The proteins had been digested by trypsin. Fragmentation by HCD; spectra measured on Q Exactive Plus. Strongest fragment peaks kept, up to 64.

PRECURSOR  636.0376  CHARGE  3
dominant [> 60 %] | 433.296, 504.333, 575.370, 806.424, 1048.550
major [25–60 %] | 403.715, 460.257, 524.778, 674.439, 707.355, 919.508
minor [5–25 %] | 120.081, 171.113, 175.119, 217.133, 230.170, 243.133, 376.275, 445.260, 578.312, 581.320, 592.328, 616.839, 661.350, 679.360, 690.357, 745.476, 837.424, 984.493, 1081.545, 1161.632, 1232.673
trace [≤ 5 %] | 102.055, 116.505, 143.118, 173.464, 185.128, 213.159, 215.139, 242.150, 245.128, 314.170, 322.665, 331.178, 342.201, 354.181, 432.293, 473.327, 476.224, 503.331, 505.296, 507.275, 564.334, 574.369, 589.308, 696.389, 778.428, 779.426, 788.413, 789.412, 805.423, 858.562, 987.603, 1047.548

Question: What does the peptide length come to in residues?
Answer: Length: 14 residues.

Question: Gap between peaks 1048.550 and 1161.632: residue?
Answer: The distance between the peaks is 113.082, which fits the residue mass of leucine or isoleucine (L/I), 113.084.

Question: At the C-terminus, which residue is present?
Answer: Lysine, symbol K.

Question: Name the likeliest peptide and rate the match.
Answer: (tmt)-NYAEVIEIAVAAGK(tmt)
Match confidence: 99%

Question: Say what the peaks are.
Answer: 433.296 -> y2, 806.424 -> b5, 504.333 -> y3, 575.370 -> y4, 1048.550 -> b7, 707.355 -> b4, 674.439 -> y5, 919.508 -> b6, 745.476 -> y6, 243.133 -> int IE, 376.275 -> y1, 230.170 -> tag ion, 679.360 -> a4, 1232.673 -> b9, 171.113 -> int AV, 578.312 -> b3, 1161.632 -> b8, 102.055 -> immonium E, 342.201 -> int EVI, 143.118 -> int AV-CO, 215.139 -> int IE-CO, 185.128 -> int IA, 858.562 -> y7, 314.170 -> int EIA, 778.428 -> a5, 242.150 -> int AVA, 507.275 -> b2, 788.413 -> b5-H2O, 213.159 -> int VI, 987.603 -> y8